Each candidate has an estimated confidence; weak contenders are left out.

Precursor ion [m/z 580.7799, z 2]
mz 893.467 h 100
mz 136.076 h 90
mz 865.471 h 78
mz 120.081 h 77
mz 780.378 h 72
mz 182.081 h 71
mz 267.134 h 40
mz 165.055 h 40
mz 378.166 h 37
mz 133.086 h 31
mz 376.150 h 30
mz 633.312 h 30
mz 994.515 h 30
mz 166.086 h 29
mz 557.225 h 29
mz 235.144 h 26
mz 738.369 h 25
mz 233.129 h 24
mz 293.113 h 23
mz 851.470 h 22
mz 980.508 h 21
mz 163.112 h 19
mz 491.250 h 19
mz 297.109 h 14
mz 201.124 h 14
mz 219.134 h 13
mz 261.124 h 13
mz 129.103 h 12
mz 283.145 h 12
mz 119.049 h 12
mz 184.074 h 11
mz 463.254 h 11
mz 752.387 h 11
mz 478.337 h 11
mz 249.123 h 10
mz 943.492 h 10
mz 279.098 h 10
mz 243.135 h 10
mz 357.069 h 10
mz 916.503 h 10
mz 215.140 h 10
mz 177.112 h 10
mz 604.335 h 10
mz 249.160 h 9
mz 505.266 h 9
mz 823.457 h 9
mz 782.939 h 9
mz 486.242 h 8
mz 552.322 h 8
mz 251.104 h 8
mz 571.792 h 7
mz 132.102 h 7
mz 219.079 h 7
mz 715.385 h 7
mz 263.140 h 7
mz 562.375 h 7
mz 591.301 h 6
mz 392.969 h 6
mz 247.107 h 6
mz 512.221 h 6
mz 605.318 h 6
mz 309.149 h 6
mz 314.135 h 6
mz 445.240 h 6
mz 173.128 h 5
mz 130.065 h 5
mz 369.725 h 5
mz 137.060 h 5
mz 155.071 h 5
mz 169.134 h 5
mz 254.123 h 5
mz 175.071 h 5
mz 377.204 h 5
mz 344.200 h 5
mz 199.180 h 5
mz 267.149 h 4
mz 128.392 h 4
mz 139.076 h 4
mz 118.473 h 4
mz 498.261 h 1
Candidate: YVDILPYDY
Assignment confidence: 0.99
Mods: none
Elemental formula: C57H77N9O17
Mass error: +1.3 ppm
Share of listed intensity explained: 25%
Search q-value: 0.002
Protein: Receptor-type tyrosine-protein phosphatase C (PTPRC, P08575)
Location: 683-691
Species: Homo sapiens
Order taken from the database: Y1-V2, P6-Y7
Interpreted peaks:
  136.08 Imm-Y
  182.08 y1
  378.17 b3
  376.15 int. PYD
  557.23 y4
  235.14 a2
  491.25 b4
  297.11 y2
  463.25 a4
  279.10 y2-H2O
  604.34 b5
  263.14 b2

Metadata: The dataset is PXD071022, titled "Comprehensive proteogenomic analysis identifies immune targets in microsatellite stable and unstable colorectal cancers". Derived from Homo sapiens. The sample: material: primary tumor tissue (colon); clinical group: colorectal adenocarcinoma; extract: HLA class I peptides (W6/32 immunoprecipitation). The samples were not digested with a protease. Spectrometer: Orbitrap Ascend.